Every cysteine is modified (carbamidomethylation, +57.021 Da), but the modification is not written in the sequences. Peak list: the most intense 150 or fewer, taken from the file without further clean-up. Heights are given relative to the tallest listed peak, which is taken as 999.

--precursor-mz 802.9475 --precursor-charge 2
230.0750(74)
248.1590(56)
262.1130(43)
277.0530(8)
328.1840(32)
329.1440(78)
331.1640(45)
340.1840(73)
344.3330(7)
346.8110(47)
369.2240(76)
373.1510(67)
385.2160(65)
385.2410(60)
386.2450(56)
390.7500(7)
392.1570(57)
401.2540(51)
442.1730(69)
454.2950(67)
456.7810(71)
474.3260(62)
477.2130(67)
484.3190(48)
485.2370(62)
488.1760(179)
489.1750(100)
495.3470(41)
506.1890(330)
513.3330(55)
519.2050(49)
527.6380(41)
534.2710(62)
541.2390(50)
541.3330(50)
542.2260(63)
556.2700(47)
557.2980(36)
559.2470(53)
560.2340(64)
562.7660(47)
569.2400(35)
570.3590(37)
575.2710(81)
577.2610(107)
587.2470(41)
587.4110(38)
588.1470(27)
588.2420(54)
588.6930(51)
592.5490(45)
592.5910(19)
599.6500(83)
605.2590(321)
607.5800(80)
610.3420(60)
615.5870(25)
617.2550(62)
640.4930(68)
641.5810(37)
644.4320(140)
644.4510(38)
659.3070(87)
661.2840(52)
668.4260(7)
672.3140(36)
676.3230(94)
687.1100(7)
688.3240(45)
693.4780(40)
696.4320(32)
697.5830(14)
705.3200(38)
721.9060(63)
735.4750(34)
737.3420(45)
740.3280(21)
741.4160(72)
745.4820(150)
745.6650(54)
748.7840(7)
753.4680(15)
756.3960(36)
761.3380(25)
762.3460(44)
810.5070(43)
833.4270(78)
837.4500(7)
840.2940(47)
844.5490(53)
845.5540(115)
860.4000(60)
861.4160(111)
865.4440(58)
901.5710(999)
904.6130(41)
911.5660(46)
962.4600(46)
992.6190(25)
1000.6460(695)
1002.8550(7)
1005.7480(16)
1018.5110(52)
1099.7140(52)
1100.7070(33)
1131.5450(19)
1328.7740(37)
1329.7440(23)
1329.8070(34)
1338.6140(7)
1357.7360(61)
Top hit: EFNDVVGVTGLILTK (confidence 0.99)
PTMs: none | Formula: C73H121N17O23 | Intensity explained: 49% | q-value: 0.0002 | Observed mass: 1603.880 Da
Marked peaks: 901.57 = y9+ | 1000.65 = y10+ | 506.19 = b4+ | 605.26 = b5+ | 488.18 = b4-H2O+ | 745.48 = y7+ | 644.43 = y6+ | 577.26 = a5+ | 489.18 = b4-H2O+ isotope | 329.14 = int NDV | 230.08 = int ND | 373.15 = b3-H2O+ | 474.33 = y4+ | 1357.74 = b13+ | 860.40 = b8+ | 385.24 = int TGLI | 248.16 = y2+ | 844.55 = y8+ | 1099.71 = y11+ | 587.25 = b5-H2O+ | 587.41 = y5+ | 1328.77 = y13+ | 761.34 = b7+ | 1329.74 = a13+ | 1131.55 = b11+

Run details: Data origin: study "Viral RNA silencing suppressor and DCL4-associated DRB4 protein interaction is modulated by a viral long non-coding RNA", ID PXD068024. Sample organism: Nicotiana benthamiana. The sample: material: leaf; treatment: TurboID-EYFP-p14 (bait); extract: streptavidin enrichment of biotinylated proteins; dose: 200 µM biotin; time: 40 h post-infiltration plus 6 h biotin; method: timsTOF Pro 2, DDA. The peptides come from proteins digested with trypsin.